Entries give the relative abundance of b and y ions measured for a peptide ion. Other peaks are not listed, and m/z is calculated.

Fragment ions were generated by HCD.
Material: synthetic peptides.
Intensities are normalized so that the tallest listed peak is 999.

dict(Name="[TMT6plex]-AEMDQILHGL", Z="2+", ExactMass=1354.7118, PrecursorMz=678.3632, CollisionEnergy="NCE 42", mz=[189.123, 301.207, 326.182, 430.250, 439.266, 561.290, 676.317, 804.376, 917.460, 1030.544], relInt=[20, 180, 539, 350, 30, 200, 909, 999, 280, 70], annotation=["y2", "b1", "y3", "b2", "y4", "b3", "b4", "b5", "b6", "b7"])

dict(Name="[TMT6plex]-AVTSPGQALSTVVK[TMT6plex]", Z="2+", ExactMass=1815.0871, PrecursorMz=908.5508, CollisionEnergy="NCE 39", mz=[301.207, 376.276, 400.276, 475.344, 501.323, 574.413, 588.355, 614.877, 675.460, 742.430, 762.492, 870.488, 875.576, 941.525, 946.613, 1054.609, 1074.672, 1131.693, 1141.641, 1228.746, 1242.689, 1315.778, 1341.758, 1416.826, 1440.826], relInt=[999, 789, 739, 430, 549, 190, 519, 10, 150, 60, 230, 140, 100, 140, 80, 60, 20, 30, 30, 130, 30, 40, 20, 30, 10], annotation=["b1", "y1", "b2", "y2", "b3", "y3", "b4", "y10++", "y4", "b6", "y5", "b7", "y6", "b8", "y7", "b9", "y8", "y9", "b10", "y10", "b11", "y11", "b12", "y12", "b13"])

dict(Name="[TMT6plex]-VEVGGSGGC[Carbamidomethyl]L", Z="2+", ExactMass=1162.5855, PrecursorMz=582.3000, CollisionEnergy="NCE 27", mz=[132.102, 292.133, 329.239, 349.154, 406.175, 458.281, 493.208, 550.229, 557.350, 607.250, 614.371, 671.393, 758.425, 815.446, 872.468, 1032.498], relInt=[160, 659, 50, 100, 60, 140, 60, 40, 330, 60, 250, 330, 490, 390, 999, 270], annotation=["y1", "y2", "b1", "y3", "y4", "b2", "y5", "y6", "b3", "y7", "b4", "b5", "b6", "b7", "b8", "b9"])